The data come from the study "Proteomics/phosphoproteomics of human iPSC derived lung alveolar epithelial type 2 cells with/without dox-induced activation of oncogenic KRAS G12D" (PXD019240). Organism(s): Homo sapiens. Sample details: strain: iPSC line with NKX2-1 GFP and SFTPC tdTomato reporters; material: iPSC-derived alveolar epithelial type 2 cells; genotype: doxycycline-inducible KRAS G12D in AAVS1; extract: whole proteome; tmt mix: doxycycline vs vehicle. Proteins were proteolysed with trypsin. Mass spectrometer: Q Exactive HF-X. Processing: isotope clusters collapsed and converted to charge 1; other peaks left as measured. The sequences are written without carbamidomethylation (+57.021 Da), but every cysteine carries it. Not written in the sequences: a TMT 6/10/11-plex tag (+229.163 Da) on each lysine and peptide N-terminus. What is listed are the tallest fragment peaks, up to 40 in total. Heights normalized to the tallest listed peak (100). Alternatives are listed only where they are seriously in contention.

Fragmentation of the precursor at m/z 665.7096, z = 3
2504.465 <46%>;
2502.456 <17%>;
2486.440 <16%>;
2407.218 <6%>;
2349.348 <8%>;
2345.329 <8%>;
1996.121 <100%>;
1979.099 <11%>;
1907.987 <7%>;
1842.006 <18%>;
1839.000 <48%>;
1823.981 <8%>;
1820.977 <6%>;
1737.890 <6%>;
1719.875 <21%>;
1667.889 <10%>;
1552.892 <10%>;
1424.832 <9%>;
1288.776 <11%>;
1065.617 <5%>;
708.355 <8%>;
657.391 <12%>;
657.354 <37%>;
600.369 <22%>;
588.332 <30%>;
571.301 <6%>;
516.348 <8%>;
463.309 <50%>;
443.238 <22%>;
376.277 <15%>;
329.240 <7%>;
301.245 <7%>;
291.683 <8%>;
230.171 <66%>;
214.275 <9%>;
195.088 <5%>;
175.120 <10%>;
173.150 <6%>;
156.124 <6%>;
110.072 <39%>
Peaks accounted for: 175.120 = y1, 443.238 = y5, 571.301 = y6, 708.355 = y7, 1065.617 = y8, 329.240 = b1, 1424.832 = b9, 1552.892 = b10, 301.245 = a1, 110.072 = Imm-H, 230.171 = cleaved tag
Call: VGSTENIKHQPGGGR, good
PTMs: only the fixed ones
Theoretical neutral mass: 1994.1063 Da
Bond coverage: 6 of 14
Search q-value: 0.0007
Protein match: Microtubule-associated protein 4 (MAP4, P27816)
Neutral mass: 1994.107 Da
Order not shown by the fragments: G2-I7, P11-G14